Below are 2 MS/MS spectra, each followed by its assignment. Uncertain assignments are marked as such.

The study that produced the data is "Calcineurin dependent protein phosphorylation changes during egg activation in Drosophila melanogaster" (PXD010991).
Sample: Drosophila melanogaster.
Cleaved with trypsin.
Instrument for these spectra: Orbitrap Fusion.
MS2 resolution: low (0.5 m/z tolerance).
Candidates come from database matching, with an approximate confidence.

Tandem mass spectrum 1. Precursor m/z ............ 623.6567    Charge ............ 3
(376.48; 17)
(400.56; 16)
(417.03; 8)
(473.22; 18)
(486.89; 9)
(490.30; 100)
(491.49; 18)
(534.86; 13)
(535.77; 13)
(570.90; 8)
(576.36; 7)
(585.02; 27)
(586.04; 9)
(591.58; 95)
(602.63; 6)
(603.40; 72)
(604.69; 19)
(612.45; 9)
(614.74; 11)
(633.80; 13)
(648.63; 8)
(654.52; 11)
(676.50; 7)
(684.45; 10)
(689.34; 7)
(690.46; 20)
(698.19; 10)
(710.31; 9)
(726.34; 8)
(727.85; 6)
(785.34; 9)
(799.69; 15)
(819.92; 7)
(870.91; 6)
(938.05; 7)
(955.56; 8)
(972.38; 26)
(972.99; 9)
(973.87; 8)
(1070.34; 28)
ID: [TMT6plex]-QES[Phospho]SNGGTPVINK[TMT6plex] - 0.45; or [TMT6plex]-QESS[Phospho]NGGTPVINK[TMT6plex] - 0.30; or [TMT6plex]-QESSNGGT[Phospho]PVINK[TMT6plex] - 0.25
Peak labels under the best match:
- 376.48: y1
- 400.56: y5 2+
- 473.22: y2-NH3
- 486.89: b8-H3PO4 2+
- 490.30: y2
- 491.49: y2 M+1
- 585.02: b10-H3PO4 2+
- 603.40: y3
- 633.80: b10 2+
- 684.45: y4-H2O
- 690.46: b11 2+
- 799.69: y5
- 972.38: b8-H3PO4
- 1070.34: b8

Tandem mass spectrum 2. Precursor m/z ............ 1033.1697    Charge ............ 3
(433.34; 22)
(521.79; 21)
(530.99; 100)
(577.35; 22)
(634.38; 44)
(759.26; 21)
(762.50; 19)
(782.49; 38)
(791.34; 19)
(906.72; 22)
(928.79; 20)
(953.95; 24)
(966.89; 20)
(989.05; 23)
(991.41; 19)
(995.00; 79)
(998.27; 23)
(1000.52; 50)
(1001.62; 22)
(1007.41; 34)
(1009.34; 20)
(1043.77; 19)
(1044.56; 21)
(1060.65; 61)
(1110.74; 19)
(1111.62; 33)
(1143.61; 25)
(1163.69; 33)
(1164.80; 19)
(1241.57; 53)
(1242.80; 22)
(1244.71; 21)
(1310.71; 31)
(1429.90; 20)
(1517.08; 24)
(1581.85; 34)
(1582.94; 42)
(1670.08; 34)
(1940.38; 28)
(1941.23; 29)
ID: [TMT6plex]-NEQLSAQYFGTLSSTT[Phospho]PGGSQGGSGK[TMT6plex] - 0.45; or [TMT6plex]-NEQLSAQYFGTLSS[Phospho]TTPGGSQGGSGK[TMT6plex] - 0.30; or [TMT6plex]-NEQLSAQYFGTLS[Phospho]STTPGGSQGGSGK[TMT6plex] - 0.15; or [TMT6plex]-NEQLSAQYFGTLSST[Phospho]TPGGSQGGSGK[TMT6plex] - 0.10
Peak labels under the best match:
- 433.34: y2
- 530.99: y10 2+
- 577.35: y4
- 634.38: y5
- 759.26: y14 2+
- 762.50: y6
- 906.72: y8
- 928.79: b15 2+
- 1060.65: y10
- 1143.61: y11-H3PO4 or y22-H3PO4 2+
- 1163.69: b8
- 1164.80: b8 M+1
- 1241.57: y11
- 1244.71: y12-H3PO4
- 1310.71: b9
- 1581.85: b12